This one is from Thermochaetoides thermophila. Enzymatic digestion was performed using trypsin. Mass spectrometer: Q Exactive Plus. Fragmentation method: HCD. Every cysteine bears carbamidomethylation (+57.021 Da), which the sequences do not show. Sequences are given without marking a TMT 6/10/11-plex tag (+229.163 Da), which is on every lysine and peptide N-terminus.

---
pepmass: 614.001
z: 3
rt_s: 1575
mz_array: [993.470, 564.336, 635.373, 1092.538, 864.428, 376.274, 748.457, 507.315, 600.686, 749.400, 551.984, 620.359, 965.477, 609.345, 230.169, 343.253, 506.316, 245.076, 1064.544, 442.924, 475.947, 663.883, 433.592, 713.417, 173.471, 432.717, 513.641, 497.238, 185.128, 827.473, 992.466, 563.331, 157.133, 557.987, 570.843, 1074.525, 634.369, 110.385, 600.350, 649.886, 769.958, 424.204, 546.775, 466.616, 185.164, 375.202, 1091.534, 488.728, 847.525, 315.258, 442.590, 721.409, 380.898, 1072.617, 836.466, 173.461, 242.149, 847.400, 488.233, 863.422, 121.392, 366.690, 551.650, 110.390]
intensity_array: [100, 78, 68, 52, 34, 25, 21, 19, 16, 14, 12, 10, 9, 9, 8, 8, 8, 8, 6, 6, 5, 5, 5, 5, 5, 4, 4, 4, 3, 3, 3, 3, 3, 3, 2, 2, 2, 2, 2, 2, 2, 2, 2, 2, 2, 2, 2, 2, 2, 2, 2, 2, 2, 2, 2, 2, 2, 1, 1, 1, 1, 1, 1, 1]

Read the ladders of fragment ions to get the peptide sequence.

Neutral mass 1838.981 Da (precursor m/z 614.001, 3+).

Beginning at water plus a proton (19.018), read the y ions from the C-terminus:
y1 376.274: +357.256 = K(+229.16)
y2 507.315: +131.041 = M
y3 564.336: +57.021 = G
y4 635.373: +71.037 = A
y5 748.457: +113.084 = L/I
y6 847.525: +99.068 = V
What is left from the last y ion to MH+: 992.46 = a stretch of undetermined residues

The b-ion series, read from the N-terminus, with a start of 1.007 (one proton):
b1 343.253: +342.246 = L/I with the terminal +229.16
b2 506.316: +163.063 = Y
b3 620.359: +114.043 = N
b4 749.400: +129.041 = E
b5 864.428: +115.028 = D
b6 993.470: +129.042 = E
b7 1092.538: +99.068 = V

The sequence assigned to this spectrum is IYNEDEVIAGMK, and its computed mass is 1838.985 Da. The mass differences alone cannot distinguish L from I.

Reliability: 99%
Ions assigned:
m/z 993.470: b6
m/z 564.336: y3
m/z 635.373: y4
m/z 1092.538: b7
m/z 864.428: b5
m/z 376.274: y1
m/z 748.457: y5
m/z 507.315: y2
m/z 749.400: b4
m/z 620.359: b3
m/z 965.477: a6
m/z 230.169: cleaved tag
m/z 343.253: b1
m/z 506.316: b2
m/z 245.076: int(ED)
m/z 1064.544: a7
m/z 185.128: int(IA)
m/z 157.133: int(IA-CO)
m/z 1074.525: b7-H2O
m/z 847.525: y6
m/z 315.258: a1
m/z 721.409: a4
m/z 242.149: int(IAG)
m/z 847.400: b5-NH3